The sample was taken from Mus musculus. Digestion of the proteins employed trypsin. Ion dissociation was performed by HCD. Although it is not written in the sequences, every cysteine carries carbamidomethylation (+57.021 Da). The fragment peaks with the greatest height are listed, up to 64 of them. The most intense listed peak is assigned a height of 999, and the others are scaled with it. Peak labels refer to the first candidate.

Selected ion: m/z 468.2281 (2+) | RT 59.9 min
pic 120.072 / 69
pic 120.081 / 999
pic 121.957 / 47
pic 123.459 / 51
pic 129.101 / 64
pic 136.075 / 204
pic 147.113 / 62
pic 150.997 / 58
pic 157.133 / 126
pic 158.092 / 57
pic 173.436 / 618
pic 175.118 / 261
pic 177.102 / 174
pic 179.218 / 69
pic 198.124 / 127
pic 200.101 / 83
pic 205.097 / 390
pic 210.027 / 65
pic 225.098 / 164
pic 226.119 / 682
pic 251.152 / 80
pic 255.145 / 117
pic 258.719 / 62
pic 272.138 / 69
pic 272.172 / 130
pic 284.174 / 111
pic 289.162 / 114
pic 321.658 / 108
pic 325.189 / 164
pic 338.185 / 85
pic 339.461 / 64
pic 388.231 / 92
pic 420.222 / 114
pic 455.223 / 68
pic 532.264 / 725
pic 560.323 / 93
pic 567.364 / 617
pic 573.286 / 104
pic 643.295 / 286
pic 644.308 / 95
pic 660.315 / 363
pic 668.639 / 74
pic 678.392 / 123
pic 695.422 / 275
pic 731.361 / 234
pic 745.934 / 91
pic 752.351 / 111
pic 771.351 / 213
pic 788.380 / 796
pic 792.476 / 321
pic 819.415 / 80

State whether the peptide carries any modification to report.
No.

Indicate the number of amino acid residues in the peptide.
8 amino acid residues.

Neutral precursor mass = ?
Subtract 1.00728 from the m/z and multiply the result by 2: 934.442 Da.

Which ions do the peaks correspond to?
y1 (175.118); y2 (289.162); y4 (532.264); y5 (660.315); y6 (731.361); y7 (788.380); b2 (205.097); y1-NH3 (158.092); y2-NH3 (272.138); y5-NH3 (643.295); y7-NH3 (771.351); a2 (177.102); internal AQ (200.101); immonium F (120.081)

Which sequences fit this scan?
FGAQGWNR, confident

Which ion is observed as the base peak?
m/z 120.081 is immonium F: the immonium ion of phenylalanine.